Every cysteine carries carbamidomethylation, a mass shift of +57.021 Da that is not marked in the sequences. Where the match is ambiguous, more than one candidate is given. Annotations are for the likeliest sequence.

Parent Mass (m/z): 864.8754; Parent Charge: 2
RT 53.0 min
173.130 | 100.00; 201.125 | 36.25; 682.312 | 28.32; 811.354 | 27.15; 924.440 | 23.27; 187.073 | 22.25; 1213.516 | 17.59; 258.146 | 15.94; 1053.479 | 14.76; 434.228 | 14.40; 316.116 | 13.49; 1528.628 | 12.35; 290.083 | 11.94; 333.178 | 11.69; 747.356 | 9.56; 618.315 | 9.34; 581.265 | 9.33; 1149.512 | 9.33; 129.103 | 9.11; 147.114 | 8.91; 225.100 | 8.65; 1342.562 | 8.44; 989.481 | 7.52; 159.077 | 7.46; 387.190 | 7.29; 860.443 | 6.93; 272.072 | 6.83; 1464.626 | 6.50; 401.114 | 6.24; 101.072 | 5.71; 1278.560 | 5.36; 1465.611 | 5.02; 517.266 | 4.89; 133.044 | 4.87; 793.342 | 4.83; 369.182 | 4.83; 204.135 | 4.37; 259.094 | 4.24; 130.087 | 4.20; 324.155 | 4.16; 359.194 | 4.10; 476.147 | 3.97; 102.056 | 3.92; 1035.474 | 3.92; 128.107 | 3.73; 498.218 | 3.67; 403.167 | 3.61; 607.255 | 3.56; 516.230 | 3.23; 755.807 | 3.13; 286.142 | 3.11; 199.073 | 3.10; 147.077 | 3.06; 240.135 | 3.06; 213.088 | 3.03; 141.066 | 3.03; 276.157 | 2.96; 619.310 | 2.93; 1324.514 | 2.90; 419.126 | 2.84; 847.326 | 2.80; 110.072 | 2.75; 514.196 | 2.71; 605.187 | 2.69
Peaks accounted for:
173.130,a2
201.125,b2
682.312,y6
811.354,y7
924.440,y8
187.073,internal GE
1213.516,y10
258.146,b3
1053.479,y9
434.228,y4
316.116,internal GEE
1528.628,y13
290.083,internal EC
333.178,y3
747.356,y7-CH4SO
618.315,y6-CH4SO
581.265,y5
1149.512,y10-CH4SO
129.103,y1-H2O
147.114,y1
1342.562,y11
989.481,y9-CH4SO
159.077,internal TG
387.190,b4
860.443,y8-CH4SO
272.072,internal EC-H2O
1464.626,y13-CH4SO
401.114,internal EEC-H2O
1278.560,y11-CH4SO
517.266,y5-CH4SO
133.044,Imm-C(cam)
793.342,y7-H2O
369.182,b4-H2O
259.094,internal EE
130.087,y1-NH3
359.194,a4
476.147,internal GEEC
102.056,Imm-E
1035.474,y9-H2O
498.218,b5-H2O
403.167,internal CEL
607.255,y10²⁺
516.230,b5
755.807,y13-H2O²⁺
286.142,internal VGE
240.135,b3-H2O
141.066,internal TG-H2O
276.157,y2
419.126,internal EEC
Call: TVGEECELETM[Oxidation]TGEK (99%)
Elemental formula: C68H113N17O31S2
Monoisotopic mass: 1727.7230 Da
Mass error: +7.7 ppm
Bond coverage: 13 of 14
Protein: Fatty acid-binding protein, liver (FABP1, P07148)
Precursor neutral mass: 1727.736 Da
Residues whose order the peaks leave open: T1-V2

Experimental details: organism=Homo sapiens. Sample details: method: Q Exactive, LC-MS/MS. Which fragmentation method? HCD.